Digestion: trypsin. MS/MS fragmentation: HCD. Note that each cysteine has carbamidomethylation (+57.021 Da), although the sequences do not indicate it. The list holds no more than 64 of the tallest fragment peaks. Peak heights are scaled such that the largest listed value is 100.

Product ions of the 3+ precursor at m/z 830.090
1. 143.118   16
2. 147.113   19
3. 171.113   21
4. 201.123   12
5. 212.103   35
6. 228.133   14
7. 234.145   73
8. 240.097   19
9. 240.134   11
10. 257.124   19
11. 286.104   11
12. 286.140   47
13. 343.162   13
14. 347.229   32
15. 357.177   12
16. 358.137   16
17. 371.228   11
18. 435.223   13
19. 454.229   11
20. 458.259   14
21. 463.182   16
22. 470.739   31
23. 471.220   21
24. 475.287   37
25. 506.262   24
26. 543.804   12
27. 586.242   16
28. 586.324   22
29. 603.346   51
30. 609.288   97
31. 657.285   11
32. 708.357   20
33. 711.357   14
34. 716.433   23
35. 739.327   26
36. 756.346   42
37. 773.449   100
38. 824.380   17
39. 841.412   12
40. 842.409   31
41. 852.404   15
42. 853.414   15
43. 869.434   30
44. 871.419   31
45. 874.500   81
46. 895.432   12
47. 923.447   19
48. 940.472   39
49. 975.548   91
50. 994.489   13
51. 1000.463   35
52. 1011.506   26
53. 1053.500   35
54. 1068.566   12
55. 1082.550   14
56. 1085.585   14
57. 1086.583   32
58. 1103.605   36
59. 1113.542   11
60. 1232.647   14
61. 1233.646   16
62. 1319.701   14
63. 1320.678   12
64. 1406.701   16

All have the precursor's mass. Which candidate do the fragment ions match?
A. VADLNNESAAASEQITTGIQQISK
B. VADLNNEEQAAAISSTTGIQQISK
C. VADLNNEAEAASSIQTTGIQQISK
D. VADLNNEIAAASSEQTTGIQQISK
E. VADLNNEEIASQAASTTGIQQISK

Answer D: VADLNNEIAAASSEQTTGIQQISK. Matches (b and y ions) = 12 for A, 12 for B, 13 for C, 19 for D and 12 for E.

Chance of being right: 99%
Ions assigned: 147.113 (y1+); 234.145 (y2+); 347.229 (y3+); 475.287 (y4+); 603.346 (y5+); 716.433 (y6+); 773.449 (y7+); 874.500 (y8+); 975.548 (y9+); 1103.605 (y10+); 1232.647 (y11+); 1406.701 (y13+); 171.113 (b2+); 286.140 (b3+); 756.346 (b7+); 869.434 (b8+); 940.472 (b9+); 1011.506 (b10+); 1082.550 (b11+); 458.259 (y4-NH3+); 586.324 (y5-NH3+); 1085.585 (y10-H2O+); 1086.583 (y10-NH3+); 739.327 (b7-NH3+); 852.404 (b8-NH3+); 923.447 (b9-NH3+); 994.489 (b10-NH3+); 143.118 (a2+); 201.123 (int. IS); 228.133 (int. LN); 257.124 (int. QQ); 343.162 (int. DLN); 357.177 (int. NEI); 358.137 (int. NNE); 471.220 (int. LNNE); 853.414 (b8-NH3+ iso1); 1233.646 (y11+ iso1)